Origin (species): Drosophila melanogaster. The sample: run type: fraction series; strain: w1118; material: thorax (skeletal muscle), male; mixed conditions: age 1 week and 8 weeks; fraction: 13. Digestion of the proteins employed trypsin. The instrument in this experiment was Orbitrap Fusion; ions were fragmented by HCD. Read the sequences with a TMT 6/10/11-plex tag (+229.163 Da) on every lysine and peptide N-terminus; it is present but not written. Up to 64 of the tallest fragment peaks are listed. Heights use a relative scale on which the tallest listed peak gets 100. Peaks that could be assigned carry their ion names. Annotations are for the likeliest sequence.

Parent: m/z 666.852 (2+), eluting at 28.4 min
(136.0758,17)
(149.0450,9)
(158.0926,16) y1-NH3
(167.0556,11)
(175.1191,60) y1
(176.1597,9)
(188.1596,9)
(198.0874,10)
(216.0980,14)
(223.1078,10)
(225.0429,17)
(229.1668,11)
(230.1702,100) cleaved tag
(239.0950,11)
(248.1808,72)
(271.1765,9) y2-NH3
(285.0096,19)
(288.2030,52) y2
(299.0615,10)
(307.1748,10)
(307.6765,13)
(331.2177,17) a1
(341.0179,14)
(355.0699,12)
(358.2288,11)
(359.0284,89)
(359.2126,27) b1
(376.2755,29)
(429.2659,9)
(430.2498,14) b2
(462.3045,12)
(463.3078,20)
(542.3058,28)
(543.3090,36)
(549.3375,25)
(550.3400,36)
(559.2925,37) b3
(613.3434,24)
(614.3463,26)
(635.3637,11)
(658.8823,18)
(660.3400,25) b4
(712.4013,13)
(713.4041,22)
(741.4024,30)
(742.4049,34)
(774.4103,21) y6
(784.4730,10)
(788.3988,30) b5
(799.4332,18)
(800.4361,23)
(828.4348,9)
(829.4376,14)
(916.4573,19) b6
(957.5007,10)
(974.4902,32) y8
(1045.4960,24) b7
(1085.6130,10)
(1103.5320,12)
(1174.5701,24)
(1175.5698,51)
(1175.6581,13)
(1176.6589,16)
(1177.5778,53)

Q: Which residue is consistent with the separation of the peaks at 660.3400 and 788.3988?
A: The gap equals 128.0588 and corresponds to glutamine (Q), which has a residue mass of 128.0586.

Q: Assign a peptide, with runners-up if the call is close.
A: EAETQQEIR
Confidence: 99%